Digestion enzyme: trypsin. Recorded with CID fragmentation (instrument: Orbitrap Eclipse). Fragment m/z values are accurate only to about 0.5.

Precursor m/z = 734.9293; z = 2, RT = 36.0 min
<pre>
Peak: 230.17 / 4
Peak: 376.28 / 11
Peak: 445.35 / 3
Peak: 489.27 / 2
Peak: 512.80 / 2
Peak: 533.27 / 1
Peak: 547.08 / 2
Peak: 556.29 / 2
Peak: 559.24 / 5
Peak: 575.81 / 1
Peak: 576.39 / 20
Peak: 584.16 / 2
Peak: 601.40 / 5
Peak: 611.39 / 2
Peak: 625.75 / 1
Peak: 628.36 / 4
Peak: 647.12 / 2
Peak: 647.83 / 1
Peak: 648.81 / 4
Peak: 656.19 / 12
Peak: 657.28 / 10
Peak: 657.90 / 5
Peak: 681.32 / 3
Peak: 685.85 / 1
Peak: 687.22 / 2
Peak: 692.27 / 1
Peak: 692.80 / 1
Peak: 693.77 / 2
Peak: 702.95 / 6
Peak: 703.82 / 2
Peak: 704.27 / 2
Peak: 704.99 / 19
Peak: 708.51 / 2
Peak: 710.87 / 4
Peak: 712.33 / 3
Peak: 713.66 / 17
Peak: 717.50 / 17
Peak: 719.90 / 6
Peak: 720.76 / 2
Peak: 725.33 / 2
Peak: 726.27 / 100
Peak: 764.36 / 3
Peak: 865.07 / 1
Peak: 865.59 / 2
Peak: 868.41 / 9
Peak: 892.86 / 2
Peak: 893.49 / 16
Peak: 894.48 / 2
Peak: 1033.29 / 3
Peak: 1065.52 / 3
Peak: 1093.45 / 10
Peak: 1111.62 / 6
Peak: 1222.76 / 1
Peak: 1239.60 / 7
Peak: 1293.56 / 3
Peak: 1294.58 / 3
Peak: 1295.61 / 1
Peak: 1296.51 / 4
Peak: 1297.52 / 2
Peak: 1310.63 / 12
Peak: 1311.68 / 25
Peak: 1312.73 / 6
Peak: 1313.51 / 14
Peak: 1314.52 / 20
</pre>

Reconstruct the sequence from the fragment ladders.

Precursor (2+) at m/z 734.9293: neutral mass 1467.844 Da.

Starting from water plus a proton (19.018), the y series reads from the C-terminus:
y1 376.28: +357.26 = K(+229.16)
y2 489.27: +112.99 = L/I
y3 576.39: +87.12 = S
y5 868.41: +292.02 = tentatively E + Y, order unknown
Spacing between the final y ion and MH+: 600.44 = a gap, not read here

From a start of one proton (1.007), the b ions read from the N-terminal end:
b2 445.35: +444.34 = tentatively N + T, or Q + S, after taking off the terminal +229.16, order unknown
b3 601.40: +156.05 = R
b4 764.36: +162.96 = Y
b5 893.49: +129.13 = E
b7 1093.45: +199.96 = tentatively A + E, or L/I + S, or T + V, order unknown
Mass difference, last b ion to MH+ minus H2O: 357.39 = K(+229.16)

Together the steps give [444.34]RYESLK[+229.1629], with each open stretch written as its mass. L is written for L/I.

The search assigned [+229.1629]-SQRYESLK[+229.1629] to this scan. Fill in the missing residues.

[+229.1629]-SQ weighs 444.254, for the gap of 444.34.
Calculated mass 1467.845 Da; observed 1467.844 Da.

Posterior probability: 99%
Explained peaks: y1 at 376.28, b2 at 445.35, y2 at 489.27, y6++ at 512.80, y3 at 576.39, b3 at 601.40, p-H2O++ at 726.27, b4 at 764.36, y5 at 868.41, b5 at 893.49, b5 isotope at 894.48, a7 at 1065.52, b7 at 1093.45